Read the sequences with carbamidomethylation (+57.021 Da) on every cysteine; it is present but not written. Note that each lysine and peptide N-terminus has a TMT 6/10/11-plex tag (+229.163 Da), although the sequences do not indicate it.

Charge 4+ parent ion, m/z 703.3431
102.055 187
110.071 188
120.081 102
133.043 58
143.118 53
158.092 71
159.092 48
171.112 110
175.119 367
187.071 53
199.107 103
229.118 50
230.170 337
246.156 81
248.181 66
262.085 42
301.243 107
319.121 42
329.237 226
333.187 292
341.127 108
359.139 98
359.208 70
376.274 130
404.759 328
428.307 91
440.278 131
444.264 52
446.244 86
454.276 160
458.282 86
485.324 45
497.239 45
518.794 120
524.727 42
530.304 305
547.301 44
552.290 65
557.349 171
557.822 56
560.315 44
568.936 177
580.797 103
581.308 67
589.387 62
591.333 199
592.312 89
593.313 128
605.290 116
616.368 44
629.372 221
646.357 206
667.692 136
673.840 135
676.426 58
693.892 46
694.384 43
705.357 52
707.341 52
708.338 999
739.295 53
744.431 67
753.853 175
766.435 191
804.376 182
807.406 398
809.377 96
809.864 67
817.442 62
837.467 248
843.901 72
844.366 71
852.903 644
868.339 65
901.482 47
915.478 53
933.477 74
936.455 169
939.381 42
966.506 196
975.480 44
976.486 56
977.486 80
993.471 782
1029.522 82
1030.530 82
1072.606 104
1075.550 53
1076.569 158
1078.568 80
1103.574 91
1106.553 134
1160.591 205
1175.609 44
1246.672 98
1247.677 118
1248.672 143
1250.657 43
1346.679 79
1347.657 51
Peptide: ESFDVEGLPTCWGHEAHVGNIAR
Conf.: firm, 99%
Lower-ranked matches: none
Mods: only the fixed ones
Calculated monoisotopic mass: 2809.3445 Da
Precursor error: -0.4 ppm
Bonds covered: 20 of 22
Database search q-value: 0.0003
Observed mass: 2809.343 Da
Fragment annotation:
- b4, 708.338
- b7, 993.471
- y15++, 852.903
- b5, 807.406
- y1, 175.119
- tag ion, 230.170
- y5, 530.304
- y8, 837.467
- y6, 629.372
- y11, 1160.591
- y9, 966.506
- y7, 766.435
- imm. H, 110.071
- imm. E, 102.055
- y14++, 804.376
- y15+++, 568.936
- y13++, 753.853
- b6, 936.455
- y12++, 673.840
- b8, 1106.553
- b3, 593.313
- int GL, 171.112
- int PTC-H2O, 341.127
- int PT, 199.107
- y11++, 580.797
- imm. F, 120.081
- int PTC, 359.139
- y10, 1103.574
- b2, 446.244
- y2, 246.156
- y12, 1346.679
- y15-H2O++, 843.901
- y1-NH3, 158.092
- b1, 359.208
- y10++, 552.290
- imm. C(cam), 133.043
- int EG, 187.071
- int PTCWGH, 739.295
- int GL-CO, 143.118
- int VE, 229.118
- imm. W, 159.092
- int TC, 262.085
Probable second peptide in the scan: VVGMAGVLDSAR (2+, m/z 702.40): y3 333.187, b2 428.307, b3 485.324, b4 616.368, b6 744.431, y10 976.486, y11 1075.550

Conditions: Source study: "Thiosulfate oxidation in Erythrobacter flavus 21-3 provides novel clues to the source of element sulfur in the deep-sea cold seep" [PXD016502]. The specimen is from Qipengyuania flava. The study asks how the cold-seep bacterium Erythrobacter flavus 21-3, which lacks the Sox complex, oxidises thiosulfate and makes zero-valent sulfur. TMT proteomics compared cells grown in 2216E medium with or without 40 mM thiosulfate, harvested at 18 h and 36 h, in three biological replicates. Candidate genes were then tested with knockout mutants. The proteins were cleaved with trypsin. Instrument: Q Exactive Plus; fragmentation: HCD.